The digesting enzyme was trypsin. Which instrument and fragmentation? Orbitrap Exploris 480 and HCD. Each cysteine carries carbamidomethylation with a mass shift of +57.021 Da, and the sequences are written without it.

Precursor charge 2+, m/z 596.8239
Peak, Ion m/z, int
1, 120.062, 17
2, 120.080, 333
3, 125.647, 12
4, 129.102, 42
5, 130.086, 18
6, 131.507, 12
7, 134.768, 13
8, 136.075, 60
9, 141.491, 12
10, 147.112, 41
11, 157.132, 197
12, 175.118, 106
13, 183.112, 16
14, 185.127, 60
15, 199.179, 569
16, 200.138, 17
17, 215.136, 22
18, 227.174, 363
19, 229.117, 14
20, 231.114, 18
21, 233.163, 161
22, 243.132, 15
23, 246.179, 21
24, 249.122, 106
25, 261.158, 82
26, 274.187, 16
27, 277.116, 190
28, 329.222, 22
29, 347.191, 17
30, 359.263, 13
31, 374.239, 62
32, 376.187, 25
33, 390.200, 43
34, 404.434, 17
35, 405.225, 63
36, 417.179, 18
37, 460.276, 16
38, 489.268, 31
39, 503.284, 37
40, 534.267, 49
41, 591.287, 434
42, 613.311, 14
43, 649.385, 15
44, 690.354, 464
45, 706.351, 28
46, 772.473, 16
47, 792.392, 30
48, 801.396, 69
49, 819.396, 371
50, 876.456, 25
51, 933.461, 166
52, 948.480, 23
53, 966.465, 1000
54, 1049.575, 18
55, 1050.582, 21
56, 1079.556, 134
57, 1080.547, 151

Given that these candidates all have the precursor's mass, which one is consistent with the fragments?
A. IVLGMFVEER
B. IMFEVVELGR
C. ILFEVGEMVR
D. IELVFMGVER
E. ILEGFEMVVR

Candidate C: ILFEVGEMVR. Compare the matched b and y ions: 2 for A, 2 for B, 12 for C, 4 for D and 5 for E.

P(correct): 0.99
Peak identities:
imm(F)	120.08
y1	175.12
a2	199.18
b2	227.17
EV internal	229.12
MV internal	231.11
LF-CO internal	233.16
FE-CO internal	249.12
LF internal	261.16
y2	274.19
FE internal	277.12
b3	374.24
FEV internal	376.19
LFE internal	390.20
y3	405.23
VGEM internal	417.18
LFEV internal	489.27
b4	503.28
y4	534.27
y5	591.29
y6	690.35
y7	819.40
y8	966.47
y9	1079.56